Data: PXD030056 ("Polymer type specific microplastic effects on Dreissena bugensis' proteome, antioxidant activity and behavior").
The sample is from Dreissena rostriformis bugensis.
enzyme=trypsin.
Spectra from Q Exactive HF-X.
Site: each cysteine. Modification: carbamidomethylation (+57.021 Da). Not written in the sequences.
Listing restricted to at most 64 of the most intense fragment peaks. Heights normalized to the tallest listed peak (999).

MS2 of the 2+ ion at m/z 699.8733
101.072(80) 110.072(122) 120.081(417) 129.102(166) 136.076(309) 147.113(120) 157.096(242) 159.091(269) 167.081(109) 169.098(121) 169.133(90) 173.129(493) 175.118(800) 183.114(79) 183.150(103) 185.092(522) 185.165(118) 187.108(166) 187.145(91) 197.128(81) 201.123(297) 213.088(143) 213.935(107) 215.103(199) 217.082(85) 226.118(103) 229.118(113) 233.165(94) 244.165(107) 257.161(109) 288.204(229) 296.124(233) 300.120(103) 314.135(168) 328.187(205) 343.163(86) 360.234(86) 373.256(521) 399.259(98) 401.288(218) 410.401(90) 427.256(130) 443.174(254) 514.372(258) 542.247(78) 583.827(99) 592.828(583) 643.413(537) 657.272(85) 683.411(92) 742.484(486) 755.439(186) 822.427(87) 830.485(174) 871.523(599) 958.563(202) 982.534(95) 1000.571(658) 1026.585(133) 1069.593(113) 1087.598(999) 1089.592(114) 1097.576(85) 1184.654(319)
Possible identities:
1. VDPSEEVEILLR: 0.99
PTMs: none; Theoretical neutral mass: 1397.7402 Da; Explained intensity: 62%; Cleavages seen: 10 of 11; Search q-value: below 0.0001; Observed mass: 1397.732 Da; Order not fixed by the main ion series: V1-D2
Annotation: 157.096 PS-CO internal | 167.081 PS-H2O internal | 175.118 y1 | 185.092 PS internal | 187.108 a2 | 201.123 EV-CO internal | 213.088 DP internal | 215.103 b2 | 217.082 SE internal | 229.118 EV internal | 288.204 y2 | 296.124 PSE-H2O internal | 300.120 DPS internal | 314.135 PSE internal | 401.288 y3 | 427.256 y7-H2O++ | 443.174 PSEE internal | 514.372 y4 | 542.247 PSEEV internal | 583.827 y10-H2O++ | 592.828 y10++ | 643.413 y5 | 657.272 b6 | 742.484 y6 | 871.523 y7 | 1000.571 y8 | 1069.593 y9-H2O | 1087.598 y9 | 1184.654 y10